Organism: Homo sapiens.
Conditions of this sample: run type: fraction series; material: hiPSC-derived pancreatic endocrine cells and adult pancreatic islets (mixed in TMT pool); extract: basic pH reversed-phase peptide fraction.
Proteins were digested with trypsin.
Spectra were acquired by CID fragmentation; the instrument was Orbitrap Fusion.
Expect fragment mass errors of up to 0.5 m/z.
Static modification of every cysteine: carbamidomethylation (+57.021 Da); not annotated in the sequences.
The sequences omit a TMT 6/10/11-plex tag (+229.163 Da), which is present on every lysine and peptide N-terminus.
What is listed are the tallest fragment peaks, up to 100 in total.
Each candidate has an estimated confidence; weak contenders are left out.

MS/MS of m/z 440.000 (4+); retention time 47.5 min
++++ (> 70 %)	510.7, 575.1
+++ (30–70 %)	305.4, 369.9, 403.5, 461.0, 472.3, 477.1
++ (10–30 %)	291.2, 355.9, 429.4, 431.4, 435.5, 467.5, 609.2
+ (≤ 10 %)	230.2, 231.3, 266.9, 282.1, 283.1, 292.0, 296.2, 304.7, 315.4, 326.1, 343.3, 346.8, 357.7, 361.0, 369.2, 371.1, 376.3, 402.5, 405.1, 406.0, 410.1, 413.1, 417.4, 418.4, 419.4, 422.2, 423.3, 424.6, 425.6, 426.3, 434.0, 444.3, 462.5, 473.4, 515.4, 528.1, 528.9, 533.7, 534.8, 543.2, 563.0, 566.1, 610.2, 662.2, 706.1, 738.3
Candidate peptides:
- LEHEVDLCRK: secure, 99%
Modifications: only the fixed ones; Molecular formula: C70[13C]8H131N19[15N]2O22S; Theoretical neutral mass: 1755.9707 Da; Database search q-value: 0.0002; From protein: E3 ubiquitin-protein ligase HUWE1 (HUWE1, Q7Z6Z7); Residues: 460-469; Taxon: Homo sapiens; Precursor neutral mass: 1755.971 Da; Order not fixed by the main ion series: none
Peak annotations:
575.1: y7^2+
510.7: y6^2+
403.5: y4^2+
369.9: b4^2+
305.4: b3^2+
461.0: y5^2+
472.3: b2
477.1: b6^2+
429.4: y8^3+
435.5: prec-H2O^4+
609.2: b3
473.4: b2 isotope
566.1: y7-H2O^2+
419.4: b5^2+
346.8: y3^2+
610.2: b3 isotope
343.3: b1
376.3: y1
266.9: y2^2+